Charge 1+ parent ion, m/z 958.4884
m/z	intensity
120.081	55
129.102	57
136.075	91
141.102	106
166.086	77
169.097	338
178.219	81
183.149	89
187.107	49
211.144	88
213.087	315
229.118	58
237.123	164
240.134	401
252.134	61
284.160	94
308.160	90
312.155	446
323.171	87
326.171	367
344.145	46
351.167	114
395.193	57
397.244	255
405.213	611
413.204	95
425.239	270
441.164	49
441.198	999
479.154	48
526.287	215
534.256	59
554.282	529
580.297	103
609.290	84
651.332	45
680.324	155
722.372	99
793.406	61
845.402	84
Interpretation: LPDVEPAAF
Reliability: tentative, 50%
Other contenders: IPDVEPAAF - tentative, 50%
Fragment matches, assuming the first:
- immonium F, 120.081
- y1, 166.086
- a2, 183.149
- b2, 211.144
- y2, 237.123
- internal PAA, 240.134
- y3, 308.160
- internal PDV, 312.155
- b3, 326.171
- internal DVE, 344.145
- a4, 397.244
- y4, 405.213
- b4, 425.239
- internal PDVE, 441.198
- a5, 526.287
- y5, 534.256
- b5, 554.282
- internal PDVEPA, 609.290
- b6, 651.332
- b7, 722.372
- b8, 793.406
- y8, 845.402

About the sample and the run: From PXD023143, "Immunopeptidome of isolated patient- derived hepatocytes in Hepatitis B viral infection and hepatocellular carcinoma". organism=Homo sapiens. Recorded for this sample: extract: HLA-I bound peptides (immunoprecipitation). Protease treatment was omitted before the peptides were measured. Spectra were acquired by HCD fragmentation; the instrument was Orbitrap Fusion Lumos.